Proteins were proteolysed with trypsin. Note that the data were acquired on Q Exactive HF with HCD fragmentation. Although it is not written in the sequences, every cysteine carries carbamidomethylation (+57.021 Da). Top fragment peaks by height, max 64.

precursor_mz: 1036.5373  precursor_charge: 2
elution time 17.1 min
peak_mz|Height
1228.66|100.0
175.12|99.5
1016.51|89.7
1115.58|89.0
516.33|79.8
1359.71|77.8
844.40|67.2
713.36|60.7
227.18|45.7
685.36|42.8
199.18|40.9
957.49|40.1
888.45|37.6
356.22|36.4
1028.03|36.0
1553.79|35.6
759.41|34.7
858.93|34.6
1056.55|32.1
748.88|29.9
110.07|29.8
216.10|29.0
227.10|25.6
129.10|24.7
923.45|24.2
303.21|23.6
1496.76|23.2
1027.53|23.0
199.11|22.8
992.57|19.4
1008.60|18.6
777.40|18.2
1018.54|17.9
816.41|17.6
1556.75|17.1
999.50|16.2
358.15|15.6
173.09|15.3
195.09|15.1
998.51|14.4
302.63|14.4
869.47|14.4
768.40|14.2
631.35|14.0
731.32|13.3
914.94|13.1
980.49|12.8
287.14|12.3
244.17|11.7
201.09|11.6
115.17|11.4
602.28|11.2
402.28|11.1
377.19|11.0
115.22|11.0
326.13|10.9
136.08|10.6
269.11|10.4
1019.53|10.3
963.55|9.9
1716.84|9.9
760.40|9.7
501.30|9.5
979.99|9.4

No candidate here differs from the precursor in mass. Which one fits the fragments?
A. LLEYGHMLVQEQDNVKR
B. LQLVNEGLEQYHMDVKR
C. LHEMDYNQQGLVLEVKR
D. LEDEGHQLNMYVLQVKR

Pick A, LLEYGHMLVQEQDNVKR. How many b and y ions does each candidate match? 26 for A, 4 for B, 4 for C and 4 for D.

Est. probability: 0.99
Interpreted peaks:
y1: 175.12
y2: 303.21
y3: 402.28
y4: 516.33
y5: 631.35
y6: 759.41
y7: 888.45
y8: 1016.51
y9: 1115.58
y10: 1228.66
y11: 1359.71
y12: 1496.76
y12^2: 748.88
y13: 1553.79
y13^2: 777.40
y14: 1716.84
y14^2: 858.93
y15^2: 923.45
y16^2: 979.99
b2: 227.18
b3: 356.22
b6: 713.36
b7: 844.40
b8: 957.49
b9: 1056.55
b13: 1556.75
y8-18: 998.51
y15-17^2: 914.94
a2: 199.18
a6: 685.36
a7: 816.41
precursor-18^2: 1027.53
precursor-17^2: 1028.03
int GH: 195.09
int HM: 269.11
int GHM: 326.13
Imm-H: 110.07
Imm-Y: 136.08
y16^2 isotope: 980.49